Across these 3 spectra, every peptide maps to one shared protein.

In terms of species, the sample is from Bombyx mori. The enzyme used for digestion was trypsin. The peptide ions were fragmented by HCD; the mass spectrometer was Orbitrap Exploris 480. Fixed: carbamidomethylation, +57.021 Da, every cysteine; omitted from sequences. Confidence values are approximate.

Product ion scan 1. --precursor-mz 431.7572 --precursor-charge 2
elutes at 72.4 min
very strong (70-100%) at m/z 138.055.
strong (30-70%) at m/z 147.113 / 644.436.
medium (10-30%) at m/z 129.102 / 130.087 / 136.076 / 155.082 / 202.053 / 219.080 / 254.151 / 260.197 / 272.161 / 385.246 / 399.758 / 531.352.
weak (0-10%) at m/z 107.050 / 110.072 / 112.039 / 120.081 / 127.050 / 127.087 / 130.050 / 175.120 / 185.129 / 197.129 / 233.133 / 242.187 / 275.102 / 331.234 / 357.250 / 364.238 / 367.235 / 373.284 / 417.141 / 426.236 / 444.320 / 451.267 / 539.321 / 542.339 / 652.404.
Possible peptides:
  AM[Oxidation]LSALLK (99%)
Fragment annotation: 129.102 is y1-H2O; 130.087 is y1-NH3; 147.113 is y1; 155.082 is b2-CH4SO; 219.080 is b2; 242.187 is y2-H2O; 254.151 is int LSA-H2O; 260.197 is y2; 272.161 is int LSA; 373.284 is y3; 385.246 is int LSAL; 399.758 is parent-CH4SO++; 426.236 is b5-CH4SO; 444.320 is y4; 531.352 is y5; 539.321 is b6-CH4SO; 644.436 is y6; 652.404 is b7-CH4SO

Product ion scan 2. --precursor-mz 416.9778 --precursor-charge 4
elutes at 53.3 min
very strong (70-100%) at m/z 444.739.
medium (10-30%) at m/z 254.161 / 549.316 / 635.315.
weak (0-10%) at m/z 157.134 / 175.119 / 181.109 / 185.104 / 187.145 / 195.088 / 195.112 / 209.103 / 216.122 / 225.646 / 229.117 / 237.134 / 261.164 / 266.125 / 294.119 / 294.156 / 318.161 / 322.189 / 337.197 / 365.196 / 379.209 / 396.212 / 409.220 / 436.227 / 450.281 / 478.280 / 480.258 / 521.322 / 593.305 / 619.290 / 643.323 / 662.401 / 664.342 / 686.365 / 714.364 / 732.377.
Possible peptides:
  LAHGVALDPRPEYAR (99%)
Fragment annotation: 157.134 is a2; 175.119 is y1; 181.109 is int AH-CO; 195.088 is int HG; 209.103 is int AH; 229.117 is int LD; 254.161 is int PR; 266.125 is int AHG; 294.156 is int HGV; 318.161 is y5++; 322.189 is b3; 365.196 is int AHGV; 379.209 is b4; 396.212 is y6++; 409.220 is y3; 436.227 is y7-NH3++; 444.739 is y7++; 450.281 is a5; 478.280 is b5; 480.258 is int PRPE; 521.322 is a6; 549.316 is b6; 635.315 is y5; 643.323 is int PRPEY; 662.401 is b7; 732.377 is y13-NH3++

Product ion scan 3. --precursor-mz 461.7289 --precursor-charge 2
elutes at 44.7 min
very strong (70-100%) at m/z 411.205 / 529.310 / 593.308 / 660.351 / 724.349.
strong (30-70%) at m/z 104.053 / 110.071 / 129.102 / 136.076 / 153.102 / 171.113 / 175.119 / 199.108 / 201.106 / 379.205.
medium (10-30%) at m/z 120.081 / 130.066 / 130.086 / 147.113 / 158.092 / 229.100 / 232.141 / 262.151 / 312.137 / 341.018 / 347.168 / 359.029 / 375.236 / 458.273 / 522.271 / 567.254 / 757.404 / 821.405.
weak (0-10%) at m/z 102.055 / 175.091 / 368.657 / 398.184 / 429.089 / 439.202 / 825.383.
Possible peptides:
  TPMAM[Oxidation]LSR (99%)
Fragment annotation: 104.053 is imm. M; 158.092 is y1-NH3; 171.113 is a2; 175.119 is y1; 199.108 is b2; 201.106 is int PM-CO; 229.100 is int PM; 262.151 is y2; 312.137 is b3-H2O; 375.236 is y3; 379.205 is y7-CH4SO++; 411.205 is y7++; 458.273 is y4-CH4SO; 522.271 is y4; 529.310 is y5-CH4SO; 593.308 is y5; 660.351 is y6-CH4SO; 724.349 is y6; 757.404 is y7-CH4SO; 821.405 is y7

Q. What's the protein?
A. Gephyrin (BmGphn, A0A2Z6BY24).

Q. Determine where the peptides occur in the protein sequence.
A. TPMAMLSR (108-115), AMLSALLK (404-411), LAHGVALDPRPEYAR (536-550).

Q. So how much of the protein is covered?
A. 31 out of 616 residues (5%).